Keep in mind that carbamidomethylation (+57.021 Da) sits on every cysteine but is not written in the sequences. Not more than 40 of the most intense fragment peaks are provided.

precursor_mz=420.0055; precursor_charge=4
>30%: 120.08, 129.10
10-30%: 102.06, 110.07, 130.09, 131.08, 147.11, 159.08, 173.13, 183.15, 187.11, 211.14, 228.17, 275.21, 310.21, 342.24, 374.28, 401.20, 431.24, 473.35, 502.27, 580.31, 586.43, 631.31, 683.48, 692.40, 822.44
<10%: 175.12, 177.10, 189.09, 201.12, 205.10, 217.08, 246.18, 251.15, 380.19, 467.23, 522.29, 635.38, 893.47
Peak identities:
- E immonium, 102.06
- H immonium, 110.07
- y1-H2O, 129.10
- y1-NH3, 130.09
- a2, 131.08
- y1, 147.11
- b2, 159.08
- y2, 275.21
- PLV internal, 310.21
- y6^2, 342.24
- y3, 374.28
- ELH internal, 380.19
- b4, 401.20
- SELH internal, 467.23
- y4, 473.35
- y5, 586.43
- y6, 683.48
- b8, 893.47
What it could be:
* ASELHLLETPLVVKK (high)
Modifications: none | Chemical formula: C77H133N19O22 | Precursor error: +3.4 ppm | Matched intensity: 50% | Bond coverage: 9 of 14 | Source protein: Protein ELYS (AHCTF1, Q8WYP5) | Location: 1167-1181 | Measured neutral mass: 1675.993 Da

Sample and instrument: Sample: Homo sapiens. Experimental condition: material: cell line; strain: TOV112D. Proteins were subjected to digestion with trypsin. MS/MS fragmentation: HCD.